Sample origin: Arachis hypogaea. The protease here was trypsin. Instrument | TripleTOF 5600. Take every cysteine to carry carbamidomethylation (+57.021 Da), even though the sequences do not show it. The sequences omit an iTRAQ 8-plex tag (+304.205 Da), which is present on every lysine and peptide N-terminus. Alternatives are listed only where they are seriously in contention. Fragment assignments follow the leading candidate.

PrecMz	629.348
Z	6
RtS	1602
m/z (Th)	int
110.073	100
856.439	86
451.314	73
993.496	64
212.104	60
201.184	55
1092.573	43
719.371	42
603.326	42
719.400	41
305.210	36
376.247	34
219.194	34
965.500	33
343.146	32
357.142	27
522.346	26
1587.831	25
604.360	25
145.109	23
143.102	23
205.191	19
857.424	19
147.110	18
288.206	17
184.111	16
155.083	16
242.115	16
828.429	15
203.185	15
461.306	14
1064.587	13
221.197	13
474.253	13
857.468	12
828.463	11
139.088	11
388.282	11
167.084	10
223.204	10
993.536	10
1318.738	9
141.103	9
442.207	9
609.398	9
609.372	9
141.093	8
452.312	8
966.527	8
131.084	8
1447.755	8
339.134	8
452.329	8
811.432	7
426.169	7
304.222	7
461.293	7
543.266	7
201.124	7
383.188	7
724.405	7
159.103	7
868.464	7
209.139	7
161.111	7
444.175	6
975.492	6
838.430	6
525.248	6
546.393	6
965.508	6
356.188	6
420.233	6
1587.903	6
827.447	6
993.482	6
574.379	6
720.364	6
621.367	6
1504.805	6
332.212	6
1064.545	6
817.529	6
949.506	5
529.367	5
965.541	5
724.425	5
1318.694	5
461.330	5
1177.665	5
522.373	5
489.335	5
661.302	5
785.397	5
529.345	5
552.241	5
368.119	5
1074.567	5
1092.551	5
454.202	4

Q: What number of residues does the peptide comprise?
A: A total of 27 residues.

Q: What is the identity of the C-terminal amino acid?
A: K = lysine.

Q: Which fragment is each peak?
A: y1 at 451.314; y2 at 522.346; y3 at 609.398; y4 at 724.405; y5 at 811.432; y6 at 868.464; y7 at 965.508; b1 at 376.247; b2 at 489.335; b3 at 604.360; b4 at 719.400; b5 at 856.439; b6 at 993.496; b7 at 1092.573; b8^2 at 603.326; b9 at 1318.738; b10 at 1447.755; b11 at 1504.805; y7-18^2 at 474.253; b5-18 at 838.430; b6-18 at 975.492; b7-18 at 1074.567; b12-18 at 1587.831; a2 at 461.330; a6 at 965.500; N[Deamidated]DH internal at 368.119; PNMV internal at 442.207; immonium H at 110.073; cleaved tag at 305.210

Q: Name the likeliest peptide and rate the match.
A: ALN[Deamidated]DHHVLLEGTLLKPNMVTPGSDSAK [98%]

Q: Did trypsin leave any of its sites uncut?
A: None were missed.